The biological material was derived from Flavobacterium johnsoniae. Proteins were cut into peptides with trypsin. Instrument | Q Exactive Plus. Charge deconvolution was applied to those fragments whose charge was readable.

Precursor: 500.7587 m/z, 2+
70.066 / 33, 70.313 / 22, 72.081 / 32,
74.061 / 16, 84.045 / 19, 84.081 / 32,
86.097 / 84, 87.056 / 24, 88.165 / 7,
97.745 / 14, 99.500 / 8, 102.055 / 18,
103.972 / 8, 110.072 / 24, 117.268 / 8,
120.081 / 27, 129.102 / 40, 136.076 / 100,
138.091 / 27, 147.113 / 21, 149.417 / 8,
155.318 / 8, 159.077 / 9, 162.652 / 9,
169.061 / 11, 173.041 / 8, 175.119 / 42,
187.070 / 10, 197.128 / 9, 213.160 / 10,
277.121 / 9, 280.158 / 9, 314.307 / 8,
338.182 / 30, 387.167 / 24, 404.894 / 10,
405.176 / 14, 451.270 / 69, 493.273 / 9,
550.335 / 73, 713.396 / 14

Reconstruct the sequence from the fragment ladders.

The precursor, m/z 500.7587 with charge state 2+, has neutral mass 999.503 Da.

y series (read from the C-terminus; start 19.018, water plus a proton):
y1 175.119: +156.101 = R
y2 338.182: +163.063 = Y
y3 451.270: +113.088 = L/I
y4 550.335: +99.065 = V
y5 713.396: +163.061 = Y
The gap from the last y ion to the whole peptide (MH+) is 287.11, which corresponds to tentatively T + W, order unknown

That gives (287.11 Da)YVLYR; these steps do not settle the rest. L = Leu or Ile.

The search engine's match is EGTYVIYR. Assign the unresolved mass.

Gap 287.11 -> EGT (287.112)
Total: 999.503 Da calculated, 999.503 Da from the precursor.

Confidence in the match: 99%
Ions assigned: 72.08 = V immonium | 74.06 = T immonium | 84.05 = E-H2O immonium | 86.10 = L/I immonium | 102.06 = a1 | 136.08 = Y immonium | 159.08 = a2 | 169.06 = b2-H2O | 175.12 = y1 | 187.07 = b2 | 213.16 = int. VI | 338.18 = y2 | 451.27 = y3 | 550.34 = y4 | 713.40 = y5